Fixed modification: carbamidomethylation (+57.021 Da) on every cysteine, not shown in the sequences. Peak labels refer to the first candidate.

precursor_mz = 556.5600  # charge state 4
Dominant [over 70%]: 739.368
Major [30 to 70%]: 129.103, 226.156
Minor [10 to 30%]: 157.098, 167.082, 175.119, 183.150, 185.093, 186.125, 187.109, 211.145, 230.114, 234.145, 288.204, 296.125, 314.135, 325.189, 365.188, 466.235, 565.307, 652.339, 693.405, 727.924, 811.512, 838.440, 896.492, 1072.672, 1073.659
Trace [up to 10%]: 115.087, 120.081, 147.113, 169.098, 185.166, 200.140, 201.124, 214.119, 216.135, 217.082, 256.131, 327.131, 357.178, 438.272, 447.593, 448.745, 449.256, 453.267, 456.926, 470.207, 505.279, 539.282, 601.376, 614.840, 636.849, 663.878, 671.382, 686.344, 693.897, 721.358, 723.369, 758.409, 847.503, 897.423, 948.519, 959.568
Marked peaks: [(129.103, "y1-H2O"), (147.113, "y1"), (157.098, "a2"), (167.082, "b2-H2O"), (169.098, "internal-VS-H2O"), (183.150, "internal-PL-CO"), (185.093, "b2"), (187.109, "internal-VS"), (201.124, "internal-VT"), (211.145, "internal-PL"), (216.135, "y2-H2O"), (217.082, "internal-SE"), (226.156, "internal-PK"), (234.145, "y2"), (296.125, "b3-H2O"), (314.135, "b3"), (325.189, "internal-PLN"), (365.188, "y3"), (438.272, "internal-PLNL"), (466.235, "y4"), (539.282, "b5"), (565.307, "y5"), (636.849, "b12²⁺"), (652.339, "y6"), (693.405, "b13²⁺"), (693.897, "y13-NH3²⁺"), (721.358, "y7-H2O"), (723.369, "b7"), (739.368, "y7"), (838.440, "y8"), (948.519, "b9")]
Top hit: PSEPKPSPKPLNLVSSVTMSK
Assignment confidence: confident
Formula: C98H167N25O31S | Calculated mass: 2222.1981 Da | Matched intensity: 66% | Bonds covered: 14 of 20 | From protein: Forkhead box protein P2 (FOXP2, O15409) | Protein positions: 413-433 | Protein's organism: Homo sapiens | Neutral mass: 2222.211 Da

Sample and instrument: The sample under study is from Homo sapiens. The digestion used trypsin. Fragmentation | HCD.